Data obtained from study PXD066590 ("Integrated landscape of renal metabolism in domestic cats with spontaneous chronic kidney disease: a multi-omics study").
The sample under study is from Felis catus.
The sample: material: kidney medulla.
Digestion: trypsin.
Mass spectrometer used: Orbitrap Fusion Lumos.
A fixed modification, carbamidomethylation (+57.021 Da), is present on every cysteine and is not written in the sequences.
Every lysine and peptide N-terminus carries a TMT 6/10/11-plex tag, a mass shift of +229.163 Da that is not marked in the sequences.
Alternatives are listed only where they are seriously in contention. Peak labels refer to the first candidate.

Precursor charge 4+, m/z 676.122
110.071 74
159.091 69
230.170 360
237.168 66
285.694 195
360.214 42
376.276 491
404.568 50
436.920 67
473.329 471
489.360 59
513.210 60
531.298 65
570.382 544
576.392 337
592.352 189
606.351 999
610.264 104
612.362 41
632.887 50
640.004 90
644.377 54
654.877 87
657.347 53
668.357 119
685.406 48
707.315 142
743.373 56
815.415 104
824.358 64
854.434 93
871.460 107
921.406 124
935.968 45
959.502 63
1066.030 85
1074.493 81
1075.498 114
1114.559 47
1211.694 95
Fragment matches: {"110.07": "imm(H)", "159.09": "imm(W)", "230.17": "whole tag", "237.17": "y2^2", "285.69": "y3^2", "376.28": "y1", "404.57": "b6^3", "436.92": "b7^3", "473.33": "y2", "513.21": "int(PWND)", "531.30": "b3", "570.38": "y3", "606.35": "b6^2", "610.26": "int(PPWND)", "640.00": "b12^3", "654.88": "b7^2", "668.36": "b4", "685.41": "y4", "707.32": "int(PPPWND)", "854.43": "b5", "959.50": "b12^2", "1211.69": "b6"}
Top candidate: ETAHWKPPPWNDVDPPK
ID confidence: 0.99
Modified residues: only the fixed ones | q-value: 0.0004 | Protein: NADH dehydrogenase [ubiquinone] iron-sulfur protein 2, mitochondrial (NDUFS2, A0ABI7XZL4) | Position in protein: 83-99 | Organism: Felis catus | Observed mass: 2700.459 Da | Order not fixed by the main ion series: E1-A3, P8-D12